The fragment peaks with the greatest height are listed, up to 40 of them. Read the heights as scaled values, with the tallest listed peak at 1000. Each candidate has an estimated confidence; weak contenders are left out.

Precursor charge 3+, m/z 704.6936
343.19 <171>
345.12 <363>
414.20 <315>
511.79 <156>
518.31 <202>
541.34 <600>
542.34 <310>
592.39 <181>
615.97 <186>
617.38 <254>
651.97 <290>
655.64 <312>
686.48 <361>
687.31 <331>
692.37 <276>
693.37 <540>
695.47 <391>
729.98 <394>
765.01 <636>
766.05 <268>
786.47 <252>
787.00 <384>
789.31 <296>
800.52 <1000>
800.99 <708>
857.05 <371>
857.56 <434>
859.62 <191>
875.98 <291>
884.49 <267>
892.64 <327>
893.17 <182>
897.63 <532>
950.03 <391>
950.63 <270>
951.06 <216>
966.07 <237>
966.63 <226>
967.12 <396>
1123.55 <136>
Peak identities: y4 = 541.34, y8 = 897.63, b15(2+) = 729.98, y2 = 345.12, b4-H2O = 414.20, b13(2+) = 651.97, y9-H2O = 950.63, b18(2+) = 884.49, b16(2+) = 786.47, b19(2+) = 966.07, b3-H2O = 343.19
Putative peptide: [+43.0058]-MVSAGEAIQTLASGVIPVYY
Assignment confidence: 35%
Alternatives: anything else (prob. 65%)
Precursor neutral mass: 2111.059 Da

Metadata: The sample is from Acidithiobacillus caldus. Recorded for this sample: material: planktonic cells. The proteins had been digested by trypsin. The peptides were measured on LTQ Orbitrap Elite. Low-resolution MS/MS; allow 0.5 m/z on fragment masses.